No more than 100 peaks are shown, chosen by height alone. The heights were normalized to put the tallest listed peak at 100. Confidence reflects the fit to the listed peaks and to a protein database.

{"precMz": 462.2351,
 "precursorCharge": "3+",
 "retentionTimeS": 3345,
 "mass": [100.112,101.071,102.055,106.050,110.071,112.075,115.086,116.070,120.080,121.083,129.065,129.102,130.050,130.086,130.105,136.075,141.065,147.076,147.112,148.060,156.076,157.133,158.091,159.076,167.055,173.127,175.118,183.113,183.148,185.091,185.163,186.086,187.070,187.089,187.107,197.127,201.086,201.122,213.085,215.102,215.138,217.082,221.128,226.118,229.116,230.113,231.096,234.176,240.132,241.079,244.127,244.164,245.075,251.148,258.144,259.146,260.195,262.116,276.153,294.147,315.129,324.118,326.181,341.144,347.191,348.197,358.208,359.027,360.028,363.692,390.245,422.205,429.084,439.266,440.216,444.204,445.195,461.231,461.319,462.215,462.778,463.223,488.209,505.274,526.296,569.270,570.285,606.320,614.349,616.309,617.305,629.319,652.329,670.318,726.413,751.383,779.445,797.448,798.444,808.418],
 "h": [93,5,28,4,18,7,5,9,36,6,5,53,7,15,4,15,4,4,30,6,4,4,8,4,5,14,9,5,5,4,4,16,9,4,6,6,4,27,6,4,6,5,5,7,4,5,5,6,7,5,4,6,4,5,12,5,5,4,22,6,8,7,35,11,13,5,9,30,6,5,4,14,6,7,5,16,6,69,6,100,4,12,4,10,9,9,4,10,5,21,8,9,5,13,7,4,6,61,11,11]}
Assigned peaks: 101.07 (immonium Q), 120.08 (immonium F), 121.08 (immonium F isotope), 129.10 (y1-H2O), 130.09 (y1-NH3), 130.11 (y1-H2O isotope), 147.11 (y1), 251.15 (b4^2+), 294.15 (y2), 358.21 (y4-CH4SO), 422.21 (y4), 505.27 (y5-CH4SO), 569.27 (y5), 606.32 (y6-CH4SO), 616.31 (b5), 670.32 (y6), 751.38 (y7-H2O)
Best match: KFPQDVTFGAM[+15.9949]K, 90%
Mods: oxidation on M11
Precursor error: -1.6 ppm
Source protein: Hpt domain-containing protein (GXM18_00065, A0ABX6J1R8)
Location: 36-47
Organism: Blautia producta
Measured neutral mass: 1383.683 Da
Stretches of unproven order: K1-Q4, G9-A10

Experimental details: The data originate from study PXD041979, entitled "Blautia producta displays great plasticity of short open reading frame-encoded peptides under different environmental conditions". Taxonomy: Blautia producta ATCC 27340 = DSM 2950. Sample conditions: strain: DSM 2950; genome: CP039126; material: cells; time: exponential phase; medium: YCFA; extract: low-molecular-weight fraction, basic depletion (ACN/TEAB). The digesting enzyme was trypsin. MS/MS fragmentation: HCD.